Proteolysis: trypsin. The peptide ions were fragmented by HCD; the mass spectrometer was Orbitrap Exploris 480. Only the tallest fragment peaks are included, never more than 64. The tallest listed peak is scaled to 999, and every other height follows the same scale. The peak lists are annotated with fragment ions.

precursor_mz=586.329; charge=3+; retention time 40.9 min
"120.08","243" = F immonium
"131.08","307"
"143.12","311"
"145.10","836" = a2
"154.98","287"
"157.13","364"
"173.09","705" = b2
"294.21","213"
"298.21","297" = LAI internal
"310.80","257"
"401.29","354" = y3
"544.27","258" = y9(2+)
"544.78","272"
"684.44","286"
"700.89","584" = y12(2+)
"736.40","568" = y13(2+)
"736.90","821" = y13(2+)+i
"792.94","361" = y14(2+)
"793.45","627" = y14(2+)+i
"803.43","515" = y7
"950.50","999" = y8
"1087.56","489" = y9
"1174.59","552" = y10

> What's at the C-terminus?
R = arginine.

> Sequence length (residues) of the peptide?
It has 16 residues.

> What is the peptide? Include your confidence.
#1 TALAILSHFTADDLLR | 99%

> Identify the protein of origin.
Holliday junction branch migration complex subunit RuvA (ruvA, A0A4P6HIH5, Solidesulfovibrio carbinolicus), residues 86 to 101.

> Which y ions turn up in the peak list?
y3, y7, y8, y9, y10, y12, y13 and y14.

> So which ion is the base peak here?
m/z 950.50 represents y8, namely the last 8 residues (FTADDLLR), charge 1+.

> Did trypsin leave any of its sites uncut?
Count: 0.